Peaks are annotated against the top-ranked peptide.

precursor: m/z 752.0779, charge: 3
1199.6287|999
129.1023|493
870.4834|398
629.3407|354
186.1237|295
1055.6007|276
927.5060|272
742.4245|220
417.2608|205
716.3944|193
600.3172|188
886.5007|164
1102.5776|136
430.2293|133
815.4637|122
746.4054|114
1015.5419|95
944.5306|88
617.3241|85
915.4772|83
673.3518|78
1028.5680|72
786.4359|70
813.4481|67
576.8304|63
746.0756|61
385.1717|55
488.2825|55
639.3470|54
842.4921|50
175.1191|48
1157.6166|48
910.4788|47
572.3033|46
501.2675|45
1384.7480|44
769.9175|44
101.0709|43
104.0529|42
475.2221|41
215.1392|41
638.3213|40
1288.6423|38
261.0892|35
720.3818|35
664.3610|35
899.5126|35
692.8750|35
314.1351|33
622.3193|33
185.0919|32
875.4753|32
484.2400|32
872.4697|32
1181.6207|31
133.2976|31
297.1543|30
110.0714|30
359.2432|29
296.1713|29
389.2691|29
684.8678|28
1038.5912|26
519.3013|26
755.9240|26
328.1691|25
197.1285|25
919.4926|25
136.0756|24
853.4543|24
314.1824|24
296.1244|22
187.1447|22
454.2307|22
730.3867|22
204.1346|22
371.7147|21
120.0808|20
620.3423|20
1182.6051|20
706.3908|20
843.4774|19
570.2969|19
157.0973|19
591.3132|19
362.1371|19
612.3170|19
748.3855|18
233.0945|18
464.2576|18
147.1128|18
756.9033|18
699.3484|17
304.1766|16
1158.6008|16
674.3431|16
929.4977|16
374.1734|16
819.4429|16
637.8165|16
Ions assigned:
- imm(Q), 101.0709
- imm(F), 120.0808
- PS-CO internal, 157.0973
- y1+, 175.1191
- PS internal, 185.0919
- GK internal, 186.1237
- PSE-H2O internal, 296.1244
- b2+, 304.1766
- PSE internal, 314.1351
- QGK internal, 314.1824
- y3+, 359.2432
- b6++, 371.7147
- PSEA internal, 385.1717
- a3+, 389.2691
- b3+, 417.2608
- PDLQ internal, 454.2307
- b8++, 464.2576
- PSEAV internal, 484.2400
- y4+, 488.2825
- b9-H2O++, 519.3013
- b10++, 576.8304
- y11-H2O++, 591.3132
- y11++, 600.3172
- b5-NH3+, 612.3170
- y5+, 617.3241
- b11++, 620.3423
- b5+, 629.3407
- PDLQGK internal, 639.3470
- y12++, 664.3610
- b12++, 684.8678
- y13++, 692.8750
- y6+, 716.3944
- b13++, 720.3818
- b6+, 742.4245
- parent-H2O+++, 746.0756
- parent-NH3+++, 746.4054
- y14-NH3++, 748.3855
- y14++, 756.9033
- b14++, 769.9175
- y15++, 813.4481
- y7+, 815.4637
- a7+, 842.4921
- b7-NH3+, 853.4543
- b7+, 870.4834
- y8+, 886.5007
- a8+, 899.5126
- b8-NH3+, 910.4788
- y17++, 919.4926
- b8+, 927.5060
- y9+, 1015.5419
- b9+, 1055.6007
- y10+, 1102.5776
- y11-H2O+, 1181.6207
- y11-NH3+, 1182.6051
- y11+, 1199.6287
- y13+, 1384.7480
Potential peptides:
  RFLPDLQGKPSEAVVEELAR - firm
PTMs: none
Chemical formula: C100H164N28O31
Calculated monoisotopic mass: 2253.2117 Da
Error: +0.1 ppm
Explained intensity: 73%
Bond coverage: 16 of 19
Observed mass: 2253.212 Da
Stretches of unproven order: R1-F2, P4-D5, L18-A19

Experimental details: The analysed material came from Akkermansia muciniphila ATCC BAA-835. Sample conditions: strain: MucT (ATCC BAA-835); material: cells; medium: basal medium; treatment: vehicle control; time: 12 h. For digestion, trypsin was used. Fragmentation: HCD; instrument: Orbitrap Exploris 480.